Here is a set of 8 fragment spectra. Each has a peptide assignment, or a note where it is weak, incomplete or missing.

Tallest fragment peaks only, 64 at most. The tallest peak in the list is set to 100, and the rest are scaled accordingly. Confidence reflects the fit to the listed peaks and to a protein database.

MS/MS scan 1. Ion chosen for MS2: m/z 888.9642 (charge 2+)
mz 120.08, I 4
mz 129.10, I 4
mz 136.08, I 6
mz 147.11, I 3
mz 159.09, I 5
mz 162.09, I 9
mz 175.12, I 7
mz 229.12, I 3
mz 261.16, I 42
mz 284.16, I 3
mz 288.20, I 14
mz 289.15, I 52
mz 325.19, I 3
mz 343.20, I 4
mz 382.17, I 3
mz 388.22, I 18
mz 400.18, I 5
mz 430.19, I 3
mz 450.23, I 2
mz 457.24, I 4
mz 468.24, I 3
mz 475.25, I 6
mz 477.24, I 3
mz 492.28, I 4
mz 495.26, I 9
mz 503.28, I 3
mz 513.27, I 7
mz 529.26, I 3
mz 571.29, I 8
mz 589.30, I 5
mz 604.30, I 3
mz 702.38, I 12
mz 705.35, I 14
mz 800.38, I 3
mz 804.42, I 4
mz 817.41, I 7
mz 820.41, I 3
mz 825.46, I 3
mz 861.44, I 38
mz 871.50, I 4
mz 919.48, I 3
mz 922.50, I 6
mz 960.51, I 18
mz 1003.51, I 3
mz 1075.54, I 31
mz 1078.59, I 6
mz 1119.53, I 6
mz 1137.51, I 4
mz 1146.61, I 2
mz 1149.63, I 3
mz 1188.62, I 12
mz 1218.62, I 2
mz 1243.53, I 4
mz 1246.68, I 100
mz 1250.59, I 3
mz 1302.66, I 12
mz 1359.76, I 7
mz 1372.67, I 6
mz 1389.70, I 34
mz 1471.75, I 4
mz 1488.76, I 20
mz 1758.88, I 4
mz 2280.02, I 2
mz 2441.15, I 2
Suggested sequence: [+26.0157]-VYVSNLDVGVTNSDIR
Probability: 85%
Precursor mass error: +4.8 ppm
Backbone bonds with an ion: 12 of 15
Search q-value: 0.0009
Matched peaks:
mz 120.08, I 4, ann ?
mz 129.10, I 4, ann ?
mz 136.08, I 6, ann immonium Y
mz 147.11, I 3, ann ?
mz 159.09, I 5, ann ?
mz 162.09, I 9, ann ?
mz 175.12, I 7, ann y1+
mz 229.12, I 3, ann internal LD
mz 261.16, I 42, ann a2+
mz 284.16, I 3, ann ?
mz 288.20, I 14, ann y2+
mz 289.15, I 52, ann b2+
mz 325.19, I 3, ann ?
mz 343.20, I 4, ann ?
mz 382.17, I 3, ann ?
mz 388.22, I 18, ann b3+
mz 400.18, I 5, ann ?
mz 430.19, I 3, ann internal SNLD
mz 450.23, I 2, ann ?
mz 457.24, I 4, ann b4-H2O+
mz 468.24, I 3, ann ?
mz 475.25, I 6, ann b4+
mz 477.24, I 3, ann ?
mz 492.28, I 4, ann ?
mz 495.26, I 9, ann ?
mz 503.28, I 3, ann ?
mz 513.27, I 7, ann ?
mz 529.26, I 3, ann y10-H2O++
mz 571.29, I 8, ann b5-H2O+
mz 589.30, I 5, ann b5+
mz 604.30, I 3, ann y5+
mz 702.38, I 12, ann b6+
mz 705.35, I 14, ann y6+
mz 800.38, I 3, ann b7-NH3+
mz 804.42, I 4, ann y7+
mz 817.41, I 7, ann b7+
mz 820.41, I 3, ann ?
mz 825.46, I 3, ann ?
mz 861.44, I 38, ann y8+
mz 871.50, I 4, ann ?
mz 919.48, I 3, ann ?
mz 922.50, I 6, ann ?
mz 960.51, I 18, ann y9+
mz 1003.51, I 3, ann ?
mz 1075.54, I 31, ann y10+
mz 1078.59, I 6, ann ?
mz 1119.53, I 6, ann ?
mz 1137.51, I 4, ann ?
mz 1146.61, I 2, ann ?
mz 1149.63, I 3, ann ?
mz 1188.62, I 12, ann y11+
mz 1218.62, I 2, ann ?
mz 1243.53, I 4, ann ?
mz 1246.68, I 100, ann ?
mz 1250.59, I 3, ann ?
mz 1302.66, I 12, ann y12+
mz 1359.76, I 7, ann ?
mz 1372.67, I 6, ann y13-NH3+
mz 1389.70, I 34, ann y13+
mz 1471.75, I 4, ann y14-NH3+
mz 1488.76, I 20, ann y14+
mz 1758.88, I 4, ann ?
mz 2280.02, I 2, ann ?
mz 2441.15, I 2, ann ?

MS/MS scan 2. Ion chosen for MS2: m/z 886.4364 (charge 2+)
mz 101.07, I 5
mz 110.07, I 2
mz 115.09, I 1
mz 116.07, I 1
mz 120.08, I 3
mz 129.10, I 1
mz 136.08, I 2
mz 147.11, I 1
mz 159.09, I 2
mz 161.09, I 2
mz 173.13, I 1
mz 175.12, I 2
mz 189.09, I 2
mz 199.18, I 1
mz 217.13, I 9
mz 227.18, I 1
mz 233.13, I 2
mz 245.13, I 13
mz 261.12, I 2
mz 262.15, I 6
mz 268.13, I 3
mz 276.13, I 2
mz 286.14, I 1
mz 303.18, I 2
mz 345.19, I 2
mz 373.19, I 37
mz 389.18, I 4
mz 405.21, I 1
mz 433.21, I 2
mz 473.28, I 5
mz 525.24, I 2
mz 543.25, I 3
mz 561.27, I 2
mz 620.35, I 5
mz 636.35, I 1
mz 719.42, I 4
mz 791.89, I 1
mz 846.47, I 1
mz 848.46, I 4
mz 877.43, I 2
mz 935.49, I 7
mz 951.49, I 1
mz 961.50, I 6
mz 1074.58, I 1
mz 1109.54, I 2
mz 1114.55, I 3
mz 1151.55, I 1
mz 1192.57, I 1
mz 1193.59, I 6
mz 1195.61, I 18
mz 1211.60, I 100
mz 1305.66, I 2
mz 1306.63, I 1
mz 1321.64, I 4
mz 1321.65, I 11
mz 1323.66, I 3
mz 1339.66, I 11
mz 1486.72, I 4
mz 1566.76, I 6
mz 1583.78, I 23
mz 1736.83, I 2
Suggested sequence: STPFQP[+15.9949]YSEVFGLQR
Probability: 45%
Matched peaks:
mz 101.07, I 5, ann immonium Q
mz 110.07, I 2, ann ?
mz 115.09, I 1, ann ?
mz 116.07, I 1, ann ?
mz 120.08, I 3, ann immonium F
mz 129.10, I 1, ann ?
mz 136.08, I 2, ann immonium Y
mz 147.11, I 1, ann ?
mz 159.09, I 2, ann ?
mz 161.09, I 2, ann a2+
mz 173.13, I 1, ann ?
mz 175.12, I 2, ann y1+
mz 189.09, I 2, ann b2+
mz 199.18, I 1, ann ?
mz 217.13, I 9, ann internal PF-CO
mz 227.18, I 1, ann ?
mz 233.13, I 2, ann ?
mz 245.13, I 13, ann internal PF
mz 261.12, I 2, ann ?
mz 262.15, I 6, ann ?
mz 268.13, I 3, ann b3-H2O+
mz 276.13, I 2, ann internal FQ
mz 286.14, I 1, ann b3+
mz 303.18, I 2, ann y2+
mz 345.19, I 2, ann ?
mz 373.19, I 37, ann internal PFQ
mz 389.18, I 4, ann internal FQP[+15.9949]
mz 405.21, I 1, ann a4+
mz 433.21, I 2, ann b4+
mz 473.28, I 5, ann y4+
mz 525.24, I 2, ann ?
mz 543.25, I 3, ann b5-H2O+
mz 561.27, I 2, ann b5+
mz 620.35, I 5, ann y5+
mz 636.35, I 1, ann ?
mz 719.42, I 4, ann y6+
mz 791.89, I 1, ann ?
mz 846.47, I 1, ann ?
mz 848.46, I 4, ann y7+
mz 877.43, I 2, ann p-H2O++
mz 935.49, I 7, ann y8+
mz 951.49, I 1, ann ?
mz 961.50, I 6, ann ?
mz 1074.58, I 1, ann ?
mz 1109.54, I 2, ann ?
mz 1114.55, I 3, ann ?
mz 1151.55, I 1, ann ?
mz 1192.57, I 1, ann ?
mz 1193.59, I 6, ann y10-H2O+
mz 1195.61, I 18, ann ?
mz 1211.60, I 100, ann y10+
mz 1305.66, I 2, ann ?
mz 1306.63, I 1, ann ?
mz 1321.64, I 4, ann ?
mz 1321.65, I 11, ann y11-H2O+
mz 1323.66, I 3, ann ?
mz 1339.66, I 11, ann y11+
mz 1486.72, I 4, ann y12+
mz 1566.76, I 6, ann y13-NH3+
mz 1583.78, I 23, ann y13+
mz 1736.83, I 2, ann ?

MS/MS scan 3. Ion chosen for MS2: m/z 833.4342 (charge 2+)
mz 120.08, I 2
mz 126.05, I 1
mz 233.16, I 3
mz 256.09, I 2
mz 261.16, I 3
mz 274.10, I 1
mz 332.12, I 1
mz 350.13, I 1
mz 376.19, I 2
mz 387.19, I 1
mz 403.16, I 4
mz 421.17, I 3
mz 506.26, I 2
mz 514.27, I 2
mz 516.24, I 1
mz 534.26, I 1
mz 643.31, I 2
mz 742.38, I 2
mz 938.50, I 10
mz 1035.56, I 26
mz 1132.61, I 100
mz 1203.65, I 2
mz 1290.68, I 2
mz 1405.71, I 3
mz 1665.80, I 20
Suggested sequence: IFDSAPPPVVEGGPAGR
Probability: 75%
Matched peaks:
mz 120.08, I 2, ann immonium F
mz 126.05, I 1, ann ?
mz 233.16, I 3, ann a2+
mz 256.09, I 2, ann internal DSA-H2O
mz 261.16, I 3, ann b2+
mz 274.10, I 1, ann internal DSA
mz 332.12, I 1, ann internal FDS-H2O
mz 350.13, I 1, ann internal FDS
mz 376.19, I 2, ann b3+
mz 387.19, I 1, ann ?
mz 403.16, I 4, ann ?
mz 421.17, I 3, ann internal FDSA
mz 506.26, I 2, ann a5+
mz 514.27, I 2, ann y6+
mz 516.24, I 1, ann b5-H2O+
mz 534.26, I 1, ann b5+
mz 643.31, I 2, ann y7+
mz 742.38, I 2, ann y8+
mz 938.50, I 10, ann y10+
mz 1035.56, I 26, ann y11+
mz 1132.61, I 100, ann y12+
mz 1203.65, I 2, ann y13+
mz 1290.68, I 2, ann y14+
mz 1405.71, I 3, ann y15+
mz 1665.80, I 20, ann ?

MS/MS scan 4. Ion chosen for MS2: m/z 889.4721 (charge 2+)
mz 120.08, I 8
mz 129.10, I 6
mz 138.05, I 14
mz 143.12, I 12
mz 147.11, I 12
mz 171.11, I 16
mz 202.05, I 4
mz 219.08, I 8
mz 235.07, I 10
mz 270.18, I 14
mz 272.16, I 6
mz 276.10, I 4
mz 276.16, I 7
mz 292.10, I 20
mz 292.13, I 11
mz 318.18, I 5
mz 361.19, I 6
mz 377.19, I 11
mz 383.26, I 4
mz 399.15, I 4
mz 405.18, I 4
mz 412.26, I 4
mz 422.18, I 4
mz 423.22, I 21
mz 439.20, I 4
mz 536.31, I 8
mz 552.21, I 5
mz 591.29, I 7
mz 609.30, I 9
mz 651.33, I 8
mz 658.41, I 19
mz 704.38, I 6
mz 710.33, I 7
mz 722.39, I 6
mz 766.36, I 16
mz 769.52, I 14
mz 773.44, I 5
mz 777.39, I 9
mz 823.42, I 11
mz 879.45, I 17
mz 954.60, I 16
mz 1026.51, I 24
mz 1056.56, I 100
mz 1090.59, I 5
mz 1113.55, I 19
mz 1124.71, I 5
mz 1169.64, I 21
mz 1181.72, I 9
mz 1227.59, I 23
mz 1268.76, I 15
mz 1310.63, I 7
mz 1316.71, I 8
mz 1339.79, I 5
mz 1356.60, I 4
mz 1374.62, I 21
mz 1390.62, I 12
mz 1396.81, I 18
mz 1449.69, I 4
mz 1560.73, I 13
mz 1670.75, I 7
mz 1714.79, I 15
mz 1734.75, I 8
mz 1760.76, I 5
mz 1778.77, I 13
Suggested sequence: GLTW[+3.9949]FIPADDPTLISK
Probability: 85%
Elemental formula: C83H128N18O25
Precursor mass error: -0.1 ppm
Backbone bonds with an ion: 8 of 15
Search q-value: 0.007
Matched peaks:
mz 120.08, I 8, ann immonium F
mz 129.10, I 6, ann y1-H2O+
mz 138.05, I 14, ann ?
mz 143.12, I 12, ann a2+
mz 147.11, I 12, ann y1+
mz 171.11, I 16, ann b2+
mz 202.05, I 4, ann ?
mz 219.08, I 8, ann ?
mz 235.07, I 10, ann ?
mz 270.18, I 14, ann ?
mz 272.16, I 6, ann b3+
mz 276.10, I 4, ann ?
mz 276.16, I 7, ann ?
mz 292.10, I 20, ann ?
mz 292.13, I 11, ann ?
mz 318.18, I 5, ann ?
mz 361.19, I 6, ann ?
mz 377.19, I 11, ann ?
mz 383.26, I 4, ann ?
mz 399.15, I 4, ann internal PADD
mz 405.18, I 4, ann ?
mz 412.26, I 4, ann ?
mz 422.18, I 4, ann ?
mz 423.22, I 21, ann ?
mz 439.20, I 4, ann internal TW[+3.9949]F
mz 536.31, I 8, ann ?
mz 552.21, I 5, ann ?
mz 591.29, I 7, ann b5-H2O+
mz 609.30, I 9, ann b5+
mz 651.33, I 8, ann ?
mz 658.41, I 19, ann y6+
mz 704.38, I 6, ann b6-H2O+
mz 710.33, I 7, ann ?
mz 722.39, I 6, ann b6+
mz 766.36, I 16, ann ?
mz 769.52, I 14, ann ?
mz 773.44, I 5, ann y7+
mz 777.39, I 9, ann ?
mz 823.42, I 11, ann ?
mz 879.45, I 17, ann ?
mz 954.60, I 16, ann ?
mz 1026.51, I 24, ann ?
mz 1056.56, I 100, ann y10+
mz 1090.59, I 5, ann ?
mz 1113.55, I 19, ann ?
mz 1124.71, I 5, ann ?
mz 1169.64, I 21, ann y11+
mz 1181.72, I 9, ann ?
mz 1227.59, I 23, ann ?
mz 1268.76, I 15, ann ?
mz 1310.63, I 7, ann ?
mz 1316.71, I 8, ann y12+
mz 1339.79, I 5, ann ?
mz 1356.60, I 4, ann ?
mz 1374.62, I 21, ann ?
mz 1390.62, I 12, ann ?
mz 1396.81, I 18, ann ?
mz 1449.69, I 4, ann ?
mz 1560.73, I 13, ann ?
mz 1670.75, I 7, ann ?
mz 1714.79, I 15, ann ?
mz 1734.75, I 8, ann ?
mz 1760.76, I 5, ann ?
mz 1778.77, I 13, ann ?

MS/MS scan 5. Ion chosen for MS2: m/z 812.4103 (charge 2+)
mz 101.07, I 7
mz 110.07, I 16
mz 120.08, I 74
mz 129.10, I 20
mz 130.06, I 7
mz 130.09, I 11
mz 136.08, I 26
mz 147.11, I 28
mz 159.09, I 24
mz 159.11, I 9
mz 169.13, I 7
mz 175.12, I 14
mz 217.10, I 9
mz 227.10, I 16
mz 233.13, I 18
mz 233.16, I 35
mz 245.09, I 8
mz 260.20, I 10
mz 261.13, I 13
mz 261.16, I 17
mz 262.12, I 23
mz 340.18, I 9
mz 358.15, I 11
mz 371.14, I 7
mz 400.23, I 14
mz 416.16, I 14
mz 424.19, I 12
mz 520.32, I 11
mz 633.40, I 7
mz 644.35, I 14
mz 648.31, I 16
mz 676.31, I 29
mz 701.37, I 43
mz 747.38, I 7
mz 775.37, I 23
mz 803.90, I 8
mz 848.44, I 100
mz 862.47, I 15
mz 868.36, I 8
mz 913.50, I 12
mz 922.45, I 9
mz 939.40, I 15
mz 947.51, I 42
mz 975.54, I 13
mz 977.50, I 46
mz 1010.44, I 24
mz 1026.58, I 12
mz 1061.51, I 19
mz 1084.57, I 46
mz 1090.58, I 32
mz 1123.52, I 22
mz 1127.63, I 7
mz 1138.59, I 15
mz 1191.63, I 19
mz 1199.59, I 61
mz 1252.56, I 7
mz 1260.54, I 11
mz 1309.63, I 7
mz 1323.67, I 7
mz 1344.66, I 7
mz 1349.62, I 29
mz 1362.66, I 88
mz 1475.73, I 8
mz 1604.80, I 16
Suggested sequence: FIYDHVFGPFPQR at M+1
Probability: 99%
Elemental formula: C80H107N19O18
Backbone bonds with an ion: 10 of 12
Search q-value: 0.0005
Matched peaks:
mz 101.07, I 7, ann immonium Q
mz 110.07, I 16, ann immonium H
mz 120.08, I 74, ann immonium F
mz 129.10, I 20, ann ?
mz 130.06, I 7, ann ?
mz 130.09, I 11, ann ?
mz 136.08, I 26, ann immonium Y
mz 147.11, I 28, ann ?
mz 159.09, I 24, ann ?
mz 159.11, I 9, ann ?
mz 169.13, I 7, ann ?
mz 175.12, I 14, ann y1+
mz 217.10, I 9, ann ?
mz 227.10, I 16, ann ?
mz 233.13, I 18, ann ?
mz 233.16, I 35, ann a2+
mz 245.09, I 8, ann ?
mz 260.20, I 10, ann ?
mz 261.13, I 13, ann ?
mz 261.16, I 17, ann b2+
mz 262.12, I 23, ann ?
mz 340.18, I 9, ann ?
mz 358.15, I 11, ann ?
mz 371.14, I 7, ann ?
mz 400.23, I 14, ann y3+
mz 416.16, I 14, ann internal YDH
mz 424.19, I 12, ann ?
mz 520.32, I 11, ann ?
mz 633.40, I 7, ann ?
mz 644.35, I 14, ann y5+
mz 648.31, I 16, ann a5+
mz 676.31, I 29, ann b5+
mz 701.37, I 43, ann y6+
mz 747.38, I 7, ann a6+
mz 775.37, I 23, ann b6+
mz 803.90, I 8, ann ?
mz 848.44, I 100, ann y7+
mz 862.47, I 15, ann ?
mz 868.36, I 8, ann ?
mz 913.50, I 12, ann ?
mz 922.45, I 9, ann b7+
mz 939.40, I 15, ann ?
mz 947.51, I 42, ann y8+
mz 975.54, I 13, ann ?
mz 977.50, I 46, ann ?
mz 1010.44, I 24, ann ?
mz 1026.58, I 12, ann ?
mz 1061.51, I 19, ann ?
mz 1084.57, I 46, ann y9+
mz 1090.58, I 32, ann ?
mz 1123.52, I 22, ann ?
mz 1127.63, I 7, ann ?
mz 1138.59, I 15, ann ?
mz 1191.63, I 19, ann ?
mz 1199.59, I 61, ann y10+
mz 1252.56, I 7, ann ?
mz 1260.54, I 11, ann ?
mz 1309.63, I 7, ann ?
mz 1323.67, I 7, ann ?
mz 1344.66, I 7, ann ?
mz 1349.62, I 29, ann ?
mz 1362.66, I 88, ann y11+
mz 1475.73, I 8, ann y12+
mz 1604.80, I 16, ann ?

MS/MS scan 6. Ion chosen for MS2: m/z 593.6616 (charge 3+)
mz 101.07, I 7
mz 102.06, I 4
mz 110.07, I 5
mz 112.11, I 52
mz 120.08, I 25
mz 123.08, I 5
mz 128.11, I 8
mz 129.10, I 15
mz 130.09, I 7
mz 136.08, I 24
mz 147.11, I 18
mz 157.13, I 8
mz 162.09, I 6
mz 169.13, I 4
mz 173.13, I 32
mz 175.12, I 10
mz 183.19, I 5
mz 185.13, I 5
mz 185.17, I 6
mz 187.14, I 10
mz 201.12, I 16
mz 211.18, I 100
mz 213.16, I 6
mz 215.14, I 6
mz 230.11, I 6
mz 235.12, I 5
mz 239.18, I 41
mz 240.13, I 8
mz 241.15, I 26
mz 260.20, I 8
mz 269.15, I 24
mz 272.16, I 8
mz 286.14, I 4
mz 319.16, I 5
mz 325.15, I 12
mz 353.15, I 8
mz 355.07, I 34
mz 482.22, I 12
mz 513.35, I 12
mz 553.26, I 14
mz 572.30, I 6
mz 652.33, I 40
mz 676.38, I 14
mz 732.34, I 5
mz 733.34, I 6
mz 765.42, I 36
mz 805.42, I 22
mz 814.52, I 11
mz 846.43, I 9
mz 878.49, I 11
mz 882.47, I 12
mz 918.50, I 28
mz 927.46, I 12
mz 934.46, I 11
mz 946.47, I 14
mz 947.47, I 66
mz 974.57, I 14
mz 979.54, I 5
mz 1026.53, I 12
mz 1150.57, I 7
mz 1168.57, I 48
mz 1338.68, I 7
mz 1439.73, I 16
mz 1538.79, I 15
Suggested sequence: QATLGTLNTLIVAYGDK at M+1
Probability: 99%
Elemental formula: C79H132N20O26
Backbone bonds with an ion: 9 of 16
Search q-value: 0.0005
Matched peaks:
mz 101.07, I 7, ann a1+
mz 102.06, I 4, ann ?
mz 110.07, I 5, ann ?
mz 112.11, I 52, ann ?
mz 120.08, I 25, ann ?
mz 123.08, I 5, ann ?
mz 128.11, I 8, ann ?
mz 129.10, I 15, ann y1-H2O+
mz 130.09, I 7, ann y1-NH3+
mz 136.08, I 24, ann immonium Y
mz 147.11, I 18, ann y1+
mz 157.13, I 8, ann ?
mz 162.09, I 6, ann ?
mz 169.13, I 4, ann ?
mz 173.13, I 32, ann ?
mz 175.12, I 10, ann ?
mz 183.19, I 5, ann ?
mz 185.13, I 5, ann ?
mz 185.17, I 6, ann ?
mz 187.14, I 10, ann ?
mz 201.12, I 16, ann ?
mz 211.18, I 100, ann ?
mz 213.16, I 6, ann ?
mz 215.14, I 6, ann ?
mz 230.11, I 6, ann ?
mz 235.12, I 5, ann ?
mz 239.18, I 41, ann ?
mz 240.13, I 8, ann ?
mz 241.15, I 26, ann ?
mz 260.20, I 8, ann ?
mz 269.15, I 24, ann ?
mz 272.16, I 8, ann ?
mz 286.14, I 4, ann ?
mz 319.16, I 5, ann y3+
mz 325.15, I 12, ann ?
mz 353.15, I 8, ann ?
mz 355.07, I 34, ann ?
mz 482.22, I 12, ann y4+
mz 513.35, I 12, ann ?
mz 553.26, I 14, ann y5+
mz 572.30, I 6, ann b6+
mz 652.33, I 40, ann y6+
mz 676.38, I 14, ann ?
mz 732.34, I 5, ann ?
mz 733.34, I 6, ann ?
mz 765.42, I 36, ann y7+
mz 805.42, I 22, ann ?
mz 814.52, I 11, ann ?
mz 846.43, I 9, ann ?
mz 878.49, I 11, ann y8+
mz 882.47, I 12, ann b9-H2O+
mz 918.50, I 28, ann ?
mz 927.46, I 12, ann ?
mz 934.46, I 11, ann ?
mz 946.47, I 14, ann ?
mz 947.47, I 66, ann ?
mz 974.57, I 14, ann ?
mz 979.54, I 5, ann y9+
mz 1026.53, I 12, ann ?
mz 1150.57, I 7, ann ?
mz 1168.57, I 48, ann ?
mz 1338.68, I 7, ann ?
mz 1439.73, I 16, ann ?
mz 1538.79, I 15, ann ?

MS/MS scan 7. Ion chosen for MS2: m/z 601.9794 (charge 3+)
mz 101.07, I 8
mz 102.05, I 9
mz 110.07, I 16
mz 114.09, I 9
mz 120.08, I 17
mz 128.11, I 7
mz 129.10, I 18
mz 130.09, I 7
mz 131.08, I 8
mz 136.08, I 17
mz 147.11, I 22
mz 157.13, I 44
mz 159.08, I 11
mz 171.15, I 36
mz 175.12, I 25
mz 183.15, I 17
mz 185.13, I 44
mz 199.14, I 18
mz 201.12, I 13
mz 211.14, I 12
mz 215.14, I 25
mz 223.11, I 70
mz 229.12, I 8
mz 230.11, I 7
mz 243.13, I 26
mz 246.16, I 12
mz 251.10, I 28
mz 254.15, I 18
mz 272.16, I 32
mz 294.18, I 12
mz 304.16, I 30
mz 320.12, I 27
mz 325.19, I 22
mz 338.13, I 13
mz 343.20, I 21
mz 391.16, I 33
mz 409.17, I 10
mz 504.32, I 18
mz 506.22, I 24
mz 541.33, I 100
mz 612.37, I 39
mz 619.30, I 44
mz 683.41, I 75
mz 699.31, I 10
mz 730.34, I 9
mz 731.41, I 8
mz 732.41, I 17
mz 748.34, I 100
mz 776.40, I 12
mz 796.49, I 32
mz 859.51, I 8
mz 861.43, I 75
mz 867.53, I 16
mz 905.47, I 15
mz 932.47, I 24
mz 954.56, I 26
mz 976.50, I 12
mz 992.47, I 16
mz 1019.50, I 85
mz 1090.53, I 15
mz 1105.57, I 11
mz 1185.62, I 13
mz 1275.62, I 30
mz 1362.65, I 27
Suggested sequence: VVEISPDSAAESSIDRK at M+1
Probability: 75%
Matched peaks:
mz 101.07, I 8, ann ?
mz 102.05, I 9, ann immonium E
mz 110.07, I 16, ann ?
mz 114.09, I 9, ann ?
mz 120.08, I 17, ann ?
mz 128.11, I 7, ann ?
mz 129.10, I 18, ann y1-H2O+
mz 130.09, I 7, ann y1-NH3+
mz 131.08, I 8, ann ?
mz 136.08, I 17, ann ?
mz 147.11, I 22, ann y1+
mz 157.13, I 44, ann ?
mz 159.08, I 11, ann ?
mz 171.15, I 36, ann a2+
mz 175.12, I 25, ann ?
mz 183.15, I 17, ann ?
mz 185.13, I 44, ann ?
mz 199.14, I 18, ann b2+
mz 201.12, I 13, ann ?
mz 211.14, I 12, ann ?
mz 215.14, I 25, ann ?
mz 223.11, I 70, ann ?
mz 229.12, I 8, ann ?
mz 230.11, I 7, ann ?
mz 243.13, I 26, ann ?
mz 246.16, I 12, ann ?
mz 251.10, I 28, ann ?
mz 254.15, I 18, ann ?
mz 272.16, I 32, ann ?
mz 294.18, I 12, ann ?
mz 304.16, I 30, ann ?
mz 320.12, I 27, ann ?
mz 325.19, I 22, ann ?
mz 338.13, I 13, ann ?
mz 343.20, I 21, ann ?
mz 391.16, I 33, ann ?
mz 409.17, I 10, ann ?
mz 504.32, I 18, ann ?
mz 506.22, I 24, ann ?
mz 541.33, I 100, ann ?
mz 612.37, I 39, ann ?
mz 619.30, I 44, ann ?
mz 683.41, I 75, ann ?
mz 699.31, I 10, ann ?
mz 730.34, I 9, ann ?
mz 731.41, I 8, ann ?
mz 732.41, I 17, ann ?
mz 748.34, I 100, ann ?
mz 776.40, I 12, ann ?
mz 796.49, I 32, ann ?
mz 859.51, I 8, ann ?
mz 861.43, I 75, ann ?
mz 867.53, I 16, ann ?
mz 905.47, I 15, ann y8+
mz 932.47, I 24, ann ?
mz 954.56, I 26, ann ?
mz 976.50, I 12, ann y9+
mz 992.47, I 16, ann ?
mz 1019.50, I 85, ann ?
mz 1090.53, I 15, ann ?
mz 1105.57, I 11, ann ?
mz 1185.62, I 13, ann ?
mz 1275.62, I 30, ann y12+
mz 1362.65, I 27, ann y13+

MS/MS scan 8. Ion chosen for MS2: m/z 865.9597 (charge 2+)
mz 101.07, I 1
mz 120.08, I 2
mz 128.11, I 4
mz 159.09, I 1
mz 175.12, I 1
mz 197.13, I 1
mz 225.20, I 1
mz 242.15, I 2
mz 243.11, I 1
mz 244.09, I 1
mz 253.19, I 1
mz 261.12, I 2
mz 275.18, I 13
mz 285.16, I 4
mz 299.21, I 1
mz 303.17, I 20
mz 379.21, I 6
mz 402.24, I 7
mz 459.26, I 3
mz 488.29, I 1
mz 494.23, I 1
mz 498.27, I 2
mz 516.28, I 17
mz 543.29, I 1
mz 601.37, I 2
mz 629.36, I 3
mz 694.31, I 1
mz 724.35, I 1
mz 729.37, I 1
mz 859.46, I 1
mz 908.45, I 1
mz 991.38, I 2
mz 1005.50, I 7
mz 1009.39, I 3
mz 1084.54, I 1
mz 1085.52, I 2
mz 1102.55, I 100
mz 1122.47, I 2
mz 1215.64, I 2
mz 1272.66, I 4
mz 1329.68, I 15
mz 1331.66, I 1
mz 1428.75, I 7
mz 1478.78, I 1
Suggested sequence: [+42.0106]-IFVGGLPPTLAEDGFR
Probability: 85%
Elemental formula: C81H123N19O23
Precursor mass error: +0.5 ppm
Backbone bonds with an ion: 11 of 15
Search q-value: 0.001
Matched peaks:
mz 101.07, I 1, ann ?
mz 120.08, I 2, ann immonium F
mz 128.11, I 4, ann a1+
mz 159.09, I 1, ann ?
mz 175.12, I 1, ann y1+
mz 197.13, I 1, ann ?
mz 225.20, I 1, ann ?
mz 242.15, I 2, ann ?
mz 243.11, I 1, ann ?
mz 244.09, I 1, ann ?
mz 253.19, I 1, ann ?
mz 261.12, I 2, ann ?
mz 275.18, I 13, ann a2+
mz 285.16, I 4, ann b2-H2O+
mz 299.21, I 1, ann ?
mz 303.17, I 20, ann b2+
mz 379.21, I 6, ann y3+
mz 402.24, I 7, ann b3+
mz 459.26, I 3, ann b4+
mz 488.29, I 1, ann a5+
mz 494.23, I 1, ann y4+
mz 498.27, I 2, ann b5-H2O+
mz 516.28, I 17, ann b5+
mz 543.29, I 1, ann ?
mz 601.37, I 2, ann a6+
mz 629.36, I 3, ann b6+
mz 694.31, I 1, ann y6+
mz 724.35, I 1, ann ?
mz 729.37, I 1, ann ?
mz 859.46, I 1, ann ?
mz 908.45, I 1, ann y8+
mz 991.38, I 2, ann ?
mz 1005.50, I 7, ann y9+
mz 1009.39, I 3, ann ?
mz 1084.54, I 1, ann y10-H2O+
mz 1085.52, I 2, ann y10-NH3+
mz 1102.55, I 100, ann y10+
mz 1122.47, I 2, ann ?
mz 1215.64, I 2, ann y11+
mz 1272.66, I 4, ann y12+
mz 1329.68, I 15, ann y13+
mz 1331.66, I 1, ann ?
mz 1428.75, I 7, ann y14+
mz 1478.78, I 1, ann ?

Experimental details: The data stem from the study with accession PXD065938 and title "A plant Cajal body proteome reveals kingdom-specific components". Sample origin: Nicotiana benthamiana. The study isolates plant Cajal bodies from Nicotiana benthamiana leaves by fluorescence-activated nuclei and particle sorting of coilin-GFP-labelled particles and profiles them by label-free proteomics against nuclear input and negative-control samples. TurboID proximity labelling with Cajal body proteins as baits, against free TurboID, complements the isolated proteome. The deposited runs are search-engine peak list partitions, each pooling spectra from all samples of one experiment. Digested with trypsin. Peaks come from MaxQuant's processed lists, in which most multiply charged fragments are given as 1+.